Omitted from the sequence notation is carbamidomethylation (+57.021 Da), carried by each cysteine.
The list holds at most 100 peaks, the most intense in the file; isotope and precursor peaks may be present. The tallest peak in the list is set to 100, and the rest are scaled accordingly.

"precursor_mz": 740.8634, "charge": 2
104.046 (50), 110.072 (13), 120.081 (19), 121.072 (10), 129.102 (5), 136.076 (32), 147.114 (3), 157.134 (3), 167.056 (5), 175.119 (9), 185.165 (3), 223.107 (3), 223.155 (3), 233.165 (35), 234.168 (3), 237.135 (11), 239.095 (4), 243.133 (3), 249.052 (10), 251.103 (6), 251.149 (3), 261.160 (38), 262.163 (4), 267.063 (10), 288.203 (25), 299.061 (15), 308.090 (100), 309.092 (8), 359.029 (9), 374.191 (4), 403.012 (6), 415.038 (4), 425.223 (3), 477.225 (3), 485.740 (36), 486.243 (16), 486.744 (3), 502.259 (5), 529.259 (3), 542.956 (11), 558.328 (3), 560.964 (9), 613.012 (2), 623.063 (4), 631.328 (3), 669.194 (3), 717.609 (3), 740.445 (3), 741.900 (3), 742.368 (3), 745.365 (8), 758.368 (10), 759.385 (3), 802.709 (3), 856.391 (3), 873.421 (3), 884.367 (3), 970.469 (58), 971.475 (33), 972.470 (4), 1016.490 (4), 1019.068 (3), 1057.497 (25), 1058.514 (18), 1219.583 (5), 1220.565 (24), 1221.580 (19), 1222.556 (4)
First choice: LFYSPQNNNDIR
ID confidence: 99%
Runners-up: nothing close
Modified residues: none | Theoretical neutral mass: 1479.7106 Da | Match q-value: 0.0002 | Order not shown by the fragments: L1-F2, N7-D10
Labelled peaks:
  120.081 imm(F)
  136.076 imm(Y)
  175.119 y1+
  223.107 int. YS-CO
  233.165 a2+
  234.168 a2+ M+1
  251.103 int. YS
  261.160 b2+
  262.163 b2+ M+1
  288.203 y2+
  477.225 y8-NH3++
  485.740 y8++
  486.243 y8++ M+1
  486.744 y8++ M+2
  529.259 y9++
  745.365 y6+
  856.391 y7-NH3+
  873.421 y7+
  970.469 y8+
  971.475 y8+ M+1
  1057.497 y9+
  1220.565 y10+

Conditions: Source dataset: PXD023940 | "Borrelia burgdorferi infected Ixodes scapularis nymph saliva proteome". Recorded for this sample: organism: Ixodes scapularis; material: saliva. Proteolytic enzyme: trypsin. MS/MS acquired on Q Exactive.